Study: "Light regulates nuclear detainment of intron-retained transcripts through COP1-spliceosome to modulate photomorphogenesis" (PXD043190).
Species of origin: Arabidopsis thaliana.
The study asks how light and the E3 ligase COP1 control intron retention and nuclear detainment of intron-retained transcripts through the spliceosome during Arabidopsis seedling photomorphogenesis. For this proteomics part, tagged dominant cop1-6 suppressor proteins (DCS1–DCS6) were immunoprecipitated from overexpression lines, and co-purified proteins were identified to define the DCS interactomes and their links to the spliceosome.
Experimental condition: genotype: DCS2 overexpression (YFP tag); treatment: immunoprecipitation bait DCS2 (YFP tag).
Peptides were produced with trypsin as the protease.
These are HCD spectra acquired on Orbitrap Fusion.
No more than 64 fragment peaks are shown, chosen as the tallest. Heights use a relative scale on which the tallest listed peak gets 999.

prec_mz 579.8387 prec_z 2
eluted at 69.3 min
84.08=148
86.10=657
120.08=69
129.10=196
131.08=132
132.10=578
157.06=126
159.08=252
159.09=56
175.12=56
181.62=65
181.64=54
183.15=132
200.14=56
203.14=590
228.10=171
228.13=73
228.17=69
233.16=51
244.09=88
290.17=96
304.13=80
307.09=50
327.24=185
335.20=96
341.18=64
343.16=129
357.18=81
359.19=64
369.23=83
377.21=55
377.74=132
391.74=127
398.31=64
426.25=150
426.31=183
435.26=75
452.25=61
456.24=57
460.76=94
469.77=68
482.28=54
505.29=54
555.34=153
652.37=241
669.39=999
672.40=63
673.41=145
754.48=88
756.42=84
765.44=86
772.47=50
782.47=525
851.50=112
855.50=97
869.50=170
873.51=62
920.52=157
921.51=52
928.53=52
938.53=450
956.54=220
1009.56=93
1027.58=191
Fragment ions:
b6 669.39
immonium L/I 86.10
y2 203.14
y1 132.10
b7 782.47
b9-18 938.53
int(SA) 159.08
b6-17 652.37
b9 956.54
b10 1027.58
b3 327.24
b4 426.31
b8 869.50
b8-18^2 426.25
immonium K-17 84.08
int(SA-28) 131.08
int(VEN) 343.16
b7^2 391.74
b8-18 851.50
y3 290.17
b6^2 335.20
b10-18 1009.56
a7 754.48
int(EN) 244.09
b7-17 765.44
int(ENI) 357.18
b8^2 435.26
int(NI) 228.13
b2 228.17
b9-18^2 469.77
y4-18 359.19
a4 398.31
int(VENI) 456.24
int(NI-28) 200.14
y4 377.21
b10-18^2 505.29
Putative peptide: KVVVENISSAL
Chance of being right: 99%
PTMs: none; Mass error: -2.4 ppm; Bonds covered: 8 of 10; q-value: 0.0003; Neutral mass: 1157.663 Da; Cleavage: one end was not made by the enzyme; Order not shown by the fragments: K1-V2, E5-N6